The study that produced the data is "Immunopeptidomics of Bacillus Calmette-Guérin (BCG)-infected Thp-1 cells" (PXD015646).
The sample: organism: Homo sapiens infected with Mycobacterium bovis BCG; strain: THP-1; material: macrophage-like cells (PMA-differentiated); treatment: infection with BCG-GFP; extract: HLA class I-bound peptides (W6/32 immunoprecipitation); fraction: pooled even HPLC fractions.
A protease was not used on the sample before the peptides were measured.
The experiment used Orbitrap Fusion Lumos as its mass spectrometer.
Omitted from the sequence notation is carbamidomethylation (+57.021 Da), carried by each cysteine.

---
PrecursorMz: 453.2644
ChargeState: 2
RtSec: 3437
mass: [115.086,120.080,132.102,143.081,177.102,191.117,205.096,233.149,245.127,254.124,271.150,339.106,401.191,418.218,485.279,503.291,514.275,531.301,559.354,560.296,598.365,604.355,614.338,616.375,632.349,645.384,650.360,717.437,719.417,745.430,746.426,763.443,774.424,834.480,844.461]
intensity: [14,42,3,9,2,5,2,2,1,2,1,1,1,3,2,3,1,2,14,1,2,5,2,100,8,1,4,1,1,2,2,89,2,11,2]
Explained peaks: 132.102 is y1 +L, 559.354 is y5, 616.375 is y6 +G, 763.443 is y7 +F, 834.480 is y8 +A, 143.081 is b2 +AA, 774.424 is b8, 598.365 is y6-H2O, 745.430 is y7-H2O, 115.086 is a2, 746.426 is a8, 177.102 is internal-FG-CO, 205.096 is internal-FG, 120.080 is immonium F
Leading candidate: AAFGLARSL
Estimated confidence: probable, 85%
Close rivals: AAFIQRLS [unlikely, 15%]
Molecular formula: C41H68N12O11
Precursor mass error: +1.3 ppm
Matched intensity: 85%
Bond coverage: 5 of 8
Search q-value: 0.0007
Protein: Serine/threonine-protein kinase PknG (DQP57_03720, A0A329MFJ9)
Position in protein: 618-626
Observed mass: 904.514 Da
Order not shown by the fragments: L5-S8